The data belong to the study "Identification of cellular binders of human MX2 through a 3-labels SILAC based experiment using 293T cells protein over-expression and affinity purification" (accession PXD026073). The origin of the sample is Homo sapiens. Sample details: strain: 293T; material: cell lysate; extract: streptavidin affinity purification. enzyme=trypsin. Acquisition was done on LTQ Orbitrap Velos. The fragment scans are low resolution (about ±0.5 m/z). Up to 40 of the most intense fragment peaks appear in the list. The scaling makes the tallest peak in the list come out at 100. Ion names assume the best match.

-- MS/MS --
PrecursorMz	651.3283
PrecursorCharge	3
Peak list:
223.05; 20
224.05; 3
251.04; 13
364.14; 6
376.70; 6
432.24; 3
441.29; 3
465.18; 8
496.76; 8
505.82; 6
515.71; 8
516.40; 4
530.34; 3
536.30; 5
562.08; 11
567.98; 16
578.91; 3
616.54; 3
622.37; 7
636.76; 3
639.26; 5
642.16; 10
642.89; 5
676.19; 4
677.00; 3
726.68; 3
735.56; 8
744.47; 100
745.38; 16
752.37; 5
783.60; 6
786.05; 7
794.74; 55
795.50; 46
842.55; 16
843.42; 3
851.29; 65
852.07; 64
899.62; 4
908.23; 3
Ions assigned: y6++ = 376.70; y7++ +E = 441.29; y8++ +E = 505.82; y12++ = 744.47; y13++ +T = 794.74; y14++ +L = 851.29; y14+++ = 567.98; b2 +SY = 251.04; b3 +L = 364.14; b4 +T = 465.18; b15++ = 899.62; y3-NH3 = 432.24; y14-H2O++ = 842.55; a2 = 223.05; y14-H2O+++ or b5 = 562.08
Candidate peptides:
* SYLTPVR[Label:13C(6)15N(4)]DEESESQR[Label:13C(6)15N(4)]K[Label:13C(6)15N(2)] (confident)
Theoretical neutral mass: 1950.9641 Da
Precursor mass error: -0.5 ppm
Intensity explained: 58%
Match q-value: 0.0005
From protein: Protein phosphatase 1 regulatory subunit 12A (PPP1R12A, O14974)
Organism: Homo sapiens
Order taken from the database: S1-Y2, P5-D8, S11-R15